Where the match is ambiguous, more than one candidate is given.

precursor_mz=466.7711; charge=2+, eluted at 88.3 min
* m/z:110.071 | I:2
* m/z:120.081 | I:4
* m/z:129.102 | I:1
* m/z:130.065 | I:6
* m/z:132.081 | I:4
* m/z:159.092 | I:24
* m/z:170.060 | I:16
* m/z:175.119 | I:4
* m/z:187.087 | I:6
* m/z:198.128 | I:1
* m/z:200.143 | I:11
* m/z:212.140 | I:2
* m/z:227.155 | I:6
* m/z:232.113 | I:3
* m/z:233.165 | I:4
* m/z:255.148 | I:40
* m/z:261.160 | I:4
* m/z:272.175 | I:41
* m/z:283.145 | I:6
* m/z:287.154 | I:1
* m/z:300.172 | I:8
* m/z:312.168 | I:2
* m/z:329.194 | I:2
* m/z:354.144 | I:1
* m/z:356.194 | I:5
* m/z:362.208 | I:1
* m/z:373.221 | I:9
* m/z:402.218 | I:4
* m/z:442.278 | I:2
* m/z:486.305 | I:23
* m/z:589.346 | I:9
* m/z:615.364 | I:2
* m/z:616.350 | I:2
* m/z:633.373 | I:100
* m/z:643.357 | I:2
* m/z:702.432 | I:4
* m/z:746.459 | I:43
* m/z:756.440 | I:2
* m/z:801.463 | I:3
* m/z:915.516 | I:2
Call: WLFITPR [99%]
Modified residues: none
Formula: C47H69N11O9
Monoisotopic mass: 931.5280 Da
Mass error: -0.3 ppm
Intensity explained: 77%
Bond coverage: 6 of 6
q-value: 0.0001
Peak assignments:
* m/z:110.071 | I:2 | id:n/a
* m/z:120.081 | I:4 | id:imm F
* m/z:129.102 | I:1 | id:n/a
* m/z:130.065 | I:6 | id:n/a
* m/z:132.081 | I:4 | id:n/a
* m/z:159.092 | I:24 | id:imm W
* m/z:170.060 | I:16 | id:n/a
* m/z:175.119 | I:4 | id:y1
* m/z:187.087 | I:6 | id:n/a
* m/z:198.128 | I:1 | id:n/a
* m/z:200.143 | I:11 | id:n/a
* m/z:212.140 | I:2 | id:n/a
* m/z:227.155 | I:6 | id:n/a
* m/z:232.113 | I:3 | id:n/a
* m/z:233.165 | I:4 | id:int. LF-CO
* m/z:255.148 | I:40 | id:y2-NH3
* m/z:261.160 | I:4 | id:int. LF
* m/z:272.175 | I:41 | id:y2
* m/z:283.145 | I:6 | id:n/a
* m/z:287.154 | I:1 | id:n/a
* m/z:300.172 | I:8 | id:b2
* m/z:312.168 | I:2 | id:n/a
* m/z:329.194 | I:2 | id:n/a
* m/z:354.144 | I:1 | id:n/a
* m/z:356.194 | I:5 | id:y3-NH3
* m/z:362.208 | I:1 | id:int. FIT
* m/z:373.221 | I:9 | id:y3
* m/z:402.218 | I:4 | id:n/a
* m/z:442.278 | I:2 | id:n/a
* m/z:486.305 | I:23 | id:y4
* m/z:589.346 | I:9 | id:n/a
* m/z:615.364 | I:2 | id:y5-H2O
* m/z:616.350 | I:2 | id:y5-NH3
* m/z:633.373 | I:100 | id:y5
* m/z:643.357 | I:2 | id:b5-H2O
* m/z:702.432 | I:4 | id:n/a
* m/z:746.459 | I:43 | id:y6
* m/z:756.440 | I:2 | id:n/a
* m/z:801.463 | I:3 | id:n/a
* m/z:915.516 | I:2 | id:n/a

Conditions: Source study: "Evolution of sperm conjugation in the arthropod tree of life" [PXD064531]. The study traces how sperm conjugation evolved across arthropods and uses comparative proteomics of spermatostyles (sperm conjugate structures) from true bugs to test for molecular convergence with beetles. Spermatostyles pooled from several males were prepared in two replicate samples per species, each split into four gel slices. Experimental condition: organism: Cuerna striata; material: spermatostyles (pooled from several males); extract: SDS-PAGE gel slice, in-gel tryptic digest; fraction: gel slice 2. Protein digestion was performed with trypsin. Mass spectrometer used: Orbitrap Fusion Lumos.